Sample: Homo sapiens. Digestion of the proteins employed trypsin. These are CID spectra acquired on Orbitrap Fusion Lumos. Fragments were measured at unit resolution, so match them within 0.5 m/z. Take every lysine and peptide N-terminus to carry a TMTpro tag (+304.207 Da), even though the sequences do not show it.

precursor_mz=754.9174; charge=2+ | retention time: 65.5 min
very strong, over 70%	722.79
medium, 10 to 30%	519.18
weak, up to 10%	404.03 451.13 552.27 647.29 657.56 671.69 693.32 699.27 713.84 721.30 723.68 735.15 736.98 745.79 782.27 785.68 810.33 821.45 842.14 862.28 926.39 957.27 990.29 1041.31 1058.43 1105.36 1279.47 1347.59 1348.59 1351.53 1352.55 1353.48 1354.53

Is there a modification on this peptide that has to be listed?
Yes, modified as follows: oxidation on M6.

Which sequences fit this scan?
{"VDGAYM[Oxidation]TK": 0.99}

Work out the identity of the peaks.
{"451.13": "y(1)", "552.27": "y(2)", "699.27": "y(3)", "990.29": "y(6)", "1105.36": "y(7)", "404.03": "b(1)", "519.18": "b(2)", "810.33": "b(5)", "745.79": "precursor-H2O++"}

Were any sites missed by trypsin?
Zero.

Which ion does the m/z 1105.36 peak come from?
Assignment for m/z 1105.36: y(7), i.e. the last 7 residues (DGAYMTK), charge 1+.